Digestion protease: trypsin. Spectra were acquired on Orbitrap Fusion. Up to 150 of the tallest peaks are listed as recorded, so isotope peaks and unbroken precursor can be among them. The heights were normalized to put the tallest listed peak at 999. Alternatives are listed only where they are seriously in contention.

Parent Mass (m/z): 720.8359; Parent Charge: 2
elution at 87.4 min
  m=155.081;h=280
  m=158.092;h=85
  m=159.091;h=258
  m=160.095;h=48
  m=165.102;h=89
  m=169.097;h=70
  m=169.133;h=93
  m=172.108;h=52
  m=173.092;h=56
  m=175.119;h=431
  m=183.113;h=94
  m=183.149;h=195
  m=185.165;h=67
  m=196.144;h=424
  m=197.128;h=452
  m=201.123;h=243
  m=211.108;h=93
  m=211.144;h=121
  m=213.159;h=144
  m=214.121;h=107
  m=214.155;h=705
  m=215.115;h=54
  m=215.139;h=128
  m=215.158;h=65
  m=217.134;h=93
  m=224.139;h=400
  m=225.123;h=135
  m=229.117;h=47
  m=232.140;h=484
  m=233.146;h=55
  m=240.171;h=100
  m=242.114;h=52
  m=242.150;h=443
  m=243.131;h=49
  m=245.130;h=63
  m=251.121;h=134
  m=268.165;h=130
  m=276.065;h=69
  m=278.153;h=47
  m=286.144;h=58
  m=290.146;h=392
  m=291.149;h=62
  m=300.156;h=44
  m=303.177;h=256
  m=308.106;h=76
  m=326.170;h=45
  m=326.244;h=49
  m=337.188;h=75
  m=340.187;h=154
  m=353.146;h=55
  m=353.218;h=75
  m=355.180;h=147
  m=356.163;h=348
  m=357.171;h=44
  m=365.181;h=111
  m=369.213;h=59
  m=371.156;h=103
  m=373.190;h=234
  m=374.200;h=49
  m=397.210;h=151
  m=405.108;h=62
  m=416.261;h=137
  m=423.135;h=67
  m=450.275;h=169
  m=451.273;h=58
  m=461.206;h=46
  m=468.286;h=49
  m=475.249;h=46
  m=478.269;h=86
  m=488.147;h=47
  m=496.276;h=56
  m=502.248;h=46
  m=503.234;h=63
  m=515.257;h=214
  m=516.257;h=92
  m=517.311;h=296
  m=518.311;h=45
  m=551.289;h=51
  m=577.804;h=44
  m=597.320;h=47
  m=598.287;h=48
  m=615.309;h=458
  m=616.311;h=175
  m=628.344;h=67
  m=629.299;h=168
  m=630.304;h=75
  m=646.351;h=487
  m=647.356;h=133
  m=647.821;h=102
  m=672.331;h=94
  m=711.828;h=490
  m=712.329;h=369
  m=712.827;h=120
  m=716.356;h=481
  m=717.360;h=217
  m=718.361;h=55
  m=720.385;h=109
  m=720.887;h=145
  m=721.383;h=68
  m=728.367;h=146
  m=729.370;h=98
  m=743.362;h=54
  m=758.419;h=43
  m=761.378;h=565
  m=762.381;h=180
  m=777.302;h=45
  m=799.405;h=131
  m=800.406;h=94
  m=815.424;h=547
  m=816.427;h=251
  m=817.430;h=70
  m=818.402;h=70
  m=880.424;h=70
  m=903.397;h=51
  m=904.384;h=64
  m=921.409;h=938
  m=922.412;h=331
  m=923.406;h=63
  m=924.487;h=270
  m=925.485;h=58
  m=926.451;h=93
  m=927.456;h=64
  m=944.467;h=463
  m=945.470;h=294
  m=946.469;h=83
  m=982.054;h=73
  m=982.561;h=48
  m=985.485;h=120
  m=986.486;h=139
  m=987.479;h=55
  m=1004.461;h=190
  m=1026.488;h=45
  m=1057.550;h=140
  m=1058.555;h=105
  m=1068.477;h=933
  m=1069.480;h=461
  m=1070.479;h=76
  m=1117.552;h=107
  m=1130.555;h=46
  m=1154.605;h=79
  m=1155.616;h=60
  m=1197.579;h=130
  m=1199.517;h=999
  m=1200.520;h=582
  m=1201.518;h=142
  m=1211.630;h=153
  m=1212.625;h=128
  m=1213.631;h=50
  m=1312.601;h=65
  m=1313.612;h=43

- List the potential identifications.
  QLMFC[Carbamidomethyl]DETLAGR (0.99)

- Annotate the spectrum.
  y1-NH3	158.092
y1	175.119
int(TL-H2O)	197.128
a2	214.155
y2-NH3	215.115
int(TL)	215.139
a2 13C	215.158
b2-H2O	224.139
b2-NH3	225.123
y2	232.140
y2 13C	233.146
b2	242.150
int(LM)	245.130
int(C[Carbamidomethyl]D)	276.065
y3	303.177
int(FC[Carbamidomethyl])	308.106
b3-H2O	355.180
b3-NH3	356.163
b3	373.190
int(C[Carbamidomethyl]DE)	405.108
y4	416.261
int(FC[Carbamidomethyl]D)	423.135
y8^2	461.206
b4-H2O	502.248
b4-NH3	503.234
y5	517.311
y5 13C	518.311
y6-H2O	628.344
y6	646.351
y6 13C	647.356
parent-H2O^2	711.828
parent-H2O^2 13C	712.329
parent-H2O^2 13C2	712.827
y7-H2O	743.362
y7	761.378
y7 13C	762.381
b6-H2O	777.302
y8-H2O	903.397
y8-NH3	904.384
y8	921.409
y8 13C	922.412
y9	1068.477
y9 13C	1069.480
y9 13C2	1070.479
y10	1199.517
y10 13C	1200.520
y10 13C2	1201.518
y11	1312.601
y11 13C	1313.612
Probably mixed in: EVGPLEVTPLDDR (2+), giving b2 229.117, y2 290.146, b5 496.276, y5 615.309, y6 716.356, y7 815.424, y8 944.467, y9 1057.550, y10 1154.605, y11 1211.630